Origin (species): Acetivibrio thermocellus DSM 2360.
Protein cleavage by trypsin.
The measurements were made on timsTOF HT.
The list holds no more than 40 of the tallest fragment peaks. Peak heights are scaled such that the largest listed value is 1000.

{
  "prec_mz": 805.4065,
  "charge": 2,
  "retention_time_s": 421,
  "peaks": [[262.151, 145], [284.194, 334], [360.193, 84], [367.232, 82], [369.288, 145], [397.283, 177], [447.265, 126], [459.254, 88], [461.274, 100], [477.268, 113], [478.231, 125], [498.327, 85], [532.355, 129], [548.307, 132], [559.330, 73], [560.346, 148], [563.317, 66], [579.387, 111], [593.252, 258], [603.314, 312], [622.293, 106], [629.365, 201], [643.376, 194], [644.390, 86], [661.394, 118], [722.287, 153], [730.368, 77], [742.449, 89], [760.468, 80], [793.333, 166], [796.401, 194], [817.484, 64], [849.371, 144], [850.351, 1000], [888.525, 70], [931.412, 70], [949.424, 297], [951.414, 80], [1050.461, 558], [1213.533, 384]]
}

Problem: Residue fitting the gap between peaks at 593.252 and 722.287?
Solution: gap=129.035; residue=glutamate (E); residue mass=129.043

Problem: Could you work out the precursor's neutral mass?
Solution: 1608.798 Da, where the mass equals 2 times (m/z − 1.00728).

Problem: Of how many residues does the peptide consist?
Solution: It contains 15 residues.

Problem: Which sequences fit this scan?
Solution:
#1 IAVLYTVGAEN(deam)SESR: almost certain

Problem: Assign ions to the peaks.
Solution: 262.151 is y2 | 478.231 is y4 | 593.252 is y5 | 722.287 is y6 | 793.333 is y7 | 850.351 is y8 | 949.424 is y9 | 1050.461 is y10 | 1213.533 is y11 | 284.194 is b3 | 397.283 is b4 | 560.346 is b5 | 661.394 is b6 | 760.468 is b7 | 817.484 is b8 | 888.525 is b9 | 931.412 is y9-H2O | 643.376 is b6-H2O | 742.449 is b7-H2O | 369.288 is a4 | 796.401 is precursor-H2O^2+ | 447.265 is internal AVLY

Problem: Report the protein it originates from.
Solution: Periplasmic binding protein/LacI transcriptional regulator (Cthe_0393, A3DCF2), residues 165 to 179.

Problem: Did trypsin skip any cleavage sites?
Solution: No, none.

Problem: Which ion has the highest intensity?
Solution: The peak at m/z 850.351 is y8: the last 8 residues (GAENSESR), charge 1+.

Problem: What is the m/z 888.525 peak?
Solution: m/z 888.525, ion b9, the first 9 residues (IAVLYTVGA), charge 1+.